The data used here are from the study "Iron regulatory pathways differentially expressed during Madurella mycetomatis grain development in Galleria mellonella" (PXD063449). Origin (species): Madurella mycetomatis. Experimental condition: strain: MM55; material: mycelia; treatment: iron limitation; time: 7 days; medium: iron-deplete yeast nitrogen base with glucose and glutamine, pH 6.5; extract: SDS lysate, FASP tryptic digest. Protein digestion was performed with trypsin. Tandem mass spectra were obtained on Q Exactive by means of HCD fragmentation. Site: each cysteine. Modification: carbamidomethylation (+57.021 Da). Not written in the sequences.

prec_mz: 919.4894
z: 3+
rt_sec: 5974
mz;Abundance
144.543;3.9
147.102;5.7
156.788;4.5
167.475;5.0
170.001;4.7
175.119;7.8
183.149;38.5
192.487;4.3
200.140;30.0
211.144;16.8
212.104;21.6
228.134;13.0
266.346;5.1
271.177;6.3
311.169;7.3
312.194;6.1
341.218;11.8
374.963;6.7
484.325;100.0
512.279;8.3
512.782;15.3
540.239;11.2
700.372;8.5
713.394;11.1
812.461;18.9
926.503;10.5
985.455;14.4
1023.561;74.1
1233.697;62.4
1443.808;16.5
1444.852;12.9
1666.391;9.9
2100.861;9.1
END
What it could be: {"NLLEDLGDDVASAPIPIPNVNDPVLR": "90%"}
Molecular formula: C121H198N32O41; Theoretical neutral mass: 2755.4392 Da; Intensity explained: 80%; Source protein: E3 ubiquitin ligase complex SCF subunit (MMYC01_207076, A0A175VVS4); Position in protein: 35-60; Organism: Madurella mycetomatis
Assigned peaks: y1 175.119; y4 484.325; y6 713.394; y7 812.461; y8 926.503; y9 1023.561; y9 2+ 512.279; y11 1233.697; b2 228.134; b3 341.218; b9 985.455; y2-NH3 271.177; a2 200.140; int(PI-CO) 183.149; int(PI) 211.144; int(PN) 212.104; int(PNV) 311.169; int(PNVND) 540.239